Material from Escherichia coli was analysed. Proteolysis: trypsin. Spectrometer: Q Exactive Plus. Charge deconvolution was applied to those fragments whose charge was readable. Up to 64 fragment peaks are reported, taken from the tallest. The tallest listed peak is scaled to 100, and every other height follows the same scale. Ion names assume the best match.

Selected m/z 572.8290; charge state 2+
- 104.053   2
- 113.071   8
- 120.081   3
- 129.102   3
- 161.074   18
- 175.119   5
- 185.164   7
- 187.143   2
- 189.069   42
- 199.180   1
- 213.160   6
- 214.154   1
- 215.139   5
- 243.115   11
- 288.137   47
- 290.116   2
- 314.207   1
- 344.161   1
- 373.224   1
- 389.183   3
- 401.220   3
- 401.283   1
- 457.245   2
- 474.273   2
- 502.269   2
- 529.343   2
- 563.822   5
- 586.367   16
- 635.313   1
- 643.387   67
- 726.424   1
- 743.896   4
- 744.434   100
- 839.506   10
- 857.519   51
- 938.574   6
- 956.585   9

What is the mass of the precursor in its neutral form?
It comes to 1143.643 Da, via (m/z − 1.00728) × 2.

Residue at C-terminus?
Arginine (R).

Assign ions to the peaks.
175.119 = y1 +R, 401.283 = y3 +LL, 529.343 = y5 +GA, 586.367 = y6 +G, 643.387 = y7 +G, 744.434 = y8 +T, 857.519 = y9 +L, 956.585 = y10 +V, 189.069 = b2 +GM, 288.137 = b3 +V, 401.220 = b4 +L, 502.269 = b5 +T, 726.424 = y8-18, 839.506 = y9-18, 938.574 = y10-18, 161.074 = a2, 373.224 = a4, 474.273 = a5, 563.822 = parent-18^2, 185.164 = internal-VL-28, 187.143 = internal-LT-28, 213.160 = internal-VL, 215.139 = internal-LT, 314.207 = internal-VLT, 104.053 = imm. M

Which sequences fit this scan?
GMVLTGGGALLR (prob. 99%)

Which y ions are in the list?
y1, y3, y5, y6, y7, y8, y9 and y10.